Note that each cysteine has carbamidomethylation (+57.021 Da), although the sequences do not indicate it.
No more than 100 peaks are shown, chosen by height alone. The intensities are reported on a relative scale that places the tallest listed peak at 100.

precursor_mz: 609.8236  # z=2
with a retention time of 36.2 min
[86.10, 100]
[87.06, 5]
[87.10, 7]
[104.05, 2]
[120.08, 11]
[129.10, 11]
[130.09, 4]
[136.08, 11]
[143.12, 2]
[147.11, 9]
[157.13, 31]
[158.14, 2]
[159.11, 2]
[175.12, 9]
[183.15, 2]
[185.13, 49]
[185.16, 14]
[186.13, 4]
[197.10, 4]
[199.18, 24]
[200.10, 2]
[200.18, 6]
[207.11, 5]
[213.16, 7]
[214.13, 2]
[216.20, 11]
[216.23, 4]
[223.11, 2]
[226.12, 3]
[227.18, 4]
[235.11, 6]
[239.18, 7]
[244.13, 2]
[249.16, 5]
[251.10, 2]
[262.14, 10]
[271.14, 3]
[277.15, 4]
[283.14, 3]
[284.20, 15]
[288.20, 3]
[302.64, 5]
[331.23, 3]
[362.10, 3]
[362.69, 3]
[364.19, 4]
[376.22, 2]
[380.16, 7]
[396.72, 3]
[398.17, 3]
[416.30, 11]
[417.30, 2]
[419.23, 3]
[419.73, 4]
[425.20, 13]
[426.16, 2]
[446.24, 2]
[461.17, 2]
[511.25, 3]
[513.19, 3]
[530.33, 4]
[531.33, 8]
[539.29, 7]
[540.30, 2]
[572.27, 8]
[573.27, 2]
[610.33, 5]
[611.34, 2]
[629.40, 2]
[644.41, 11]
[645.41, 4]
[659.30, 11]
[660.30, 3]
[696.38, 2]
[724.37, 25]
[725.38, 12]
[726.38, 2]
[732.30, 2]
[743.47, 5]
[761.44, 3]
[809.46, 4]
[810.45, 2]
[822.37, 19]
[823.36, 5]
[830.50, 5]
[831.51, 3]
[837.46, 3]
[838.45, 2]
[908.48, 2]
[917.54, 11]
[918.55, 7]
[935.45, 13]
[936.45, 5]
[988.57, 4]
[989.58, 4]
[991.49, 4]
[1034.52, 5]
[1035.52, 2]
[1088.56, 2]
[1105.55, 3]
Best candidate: LAVLYSFYDK [very strong]
Theoretical neutral mass: 1217.6332 Da; Explained intensity: 59%; From protein: Annexin (EmuJ_000244000, A0A087W210); Position in protein: 74-83; Precursor neutral mass: 1217.633 Da
Assigned peaks:
86.10,imm L/I
87.10,imm L/I M+1
120.08,imm F
129.10,y1-H2O
130.09,y1-NH3
136.08,imm Y
147.11,y1
157.13,a2
158.14,a2 M+1
185.13,b2
185.16,int(VL-CO)
186.13,b2 M+1
207.11,int(SF-CO)
213.16,int(VL)
223.11,int(YS-CO)
235.11,int(SF)
244.13,y2-H2O
249.16,int(LY-CO)
251.10,int(YS)
262.14,y2
277.15,int(LY)
284.20,b3
364.19,int(LYS)
376.22,int(VLY)
380.16,int(YSF-H2O)
398.17,int(YSF)
425.20,y3
511.25,int(LYSF)
513.19,int(SFYD)
572.27,y4
573.27,y4 M+1
659.30,y5
660.30,y5 M+1
822.37,y6
823.36,y6 M+1
935.45,y7
1034.52,y8
1035.52,y8 M+1
1105.55,y9
Likely also present: GRPLDANLASSVLDKLR (3+), giving y1 175.12, b2 214.13, y2 288.20, y3 416.30, y4 531.33, b5 539.29, b6 610.33, y5 644.41, b7 724.37, b8 837.46, y8 917.54

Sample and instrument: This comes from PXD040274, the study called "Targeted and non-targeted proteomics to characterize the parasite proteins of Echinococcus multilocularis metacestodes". The sample was obtained from Echinococcus multilocularis. Experimental condition: material: metacestode vesicle tissue; method: nanoLC C18, Q Exactive, data-dependent label-free. The sample was digested using trypsin. The spectra were recorded with HCD fragmentation.